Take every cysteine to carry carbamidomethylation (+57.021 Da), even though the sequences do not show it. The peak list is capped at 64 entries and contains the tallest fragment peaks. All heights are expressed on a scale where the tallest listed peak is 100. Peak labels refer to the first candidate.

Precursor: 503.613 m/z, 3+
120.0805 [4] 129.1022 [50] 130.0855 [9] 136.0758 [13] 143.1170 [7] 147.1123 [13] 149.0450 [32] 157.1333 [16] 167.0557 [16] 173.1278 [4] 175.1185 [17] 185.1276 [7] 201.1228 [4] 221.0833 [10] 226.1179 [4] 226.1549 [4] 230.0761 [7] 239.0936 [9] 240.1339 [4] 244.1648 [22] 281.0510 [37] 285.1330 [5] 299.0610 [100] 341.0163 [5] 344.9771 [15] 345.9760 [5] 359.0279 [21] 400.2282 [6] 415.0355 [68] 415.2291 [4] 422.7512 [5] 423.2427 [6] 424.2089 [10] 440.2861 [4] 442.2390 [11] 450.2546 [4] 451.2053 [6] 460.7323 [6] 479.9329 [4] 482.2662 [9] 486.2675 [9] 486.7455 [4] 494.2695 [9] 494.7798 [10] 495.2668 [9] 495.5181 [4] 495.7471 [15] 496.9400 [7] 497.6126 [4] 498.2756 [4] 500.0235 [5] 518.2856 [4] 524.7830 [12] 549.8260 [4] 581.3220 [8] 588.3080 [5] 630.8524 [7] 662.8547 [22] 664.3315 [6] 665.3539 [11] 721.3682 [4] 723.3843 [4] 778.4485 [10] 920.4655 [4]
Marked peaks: 175.1185: y1; 400.2282: y3; 920.4655: y8; 460.7323: y8++; 524.7830: y9++; 581.3220: y10++; 662.8547: y11++; 442.2390: y11+++; 479.9329: y12+++; 185.1276: b2; 630.8524: y11-CH4SO++; 157.1333: a2; 497.6126: prec-H2O+++; 136.0758: imm. Y
Proposed sequence: ALYIKSTM[+15.9949]GKPQR, confident
Modified residues: oxidation on M8
Formula: C66H113N19O19S
Explained intensity: 18%
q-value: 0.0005
Taxon: Homo sapiens

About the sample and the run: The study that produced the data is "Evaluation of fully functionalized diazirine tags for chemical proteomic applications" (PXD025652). Organism of origin: Homo sapiens. The digestion used trypsin. The peptide ions were fragmented by HCD; the mass spectrometer was Orbitrap Fusion Lumos.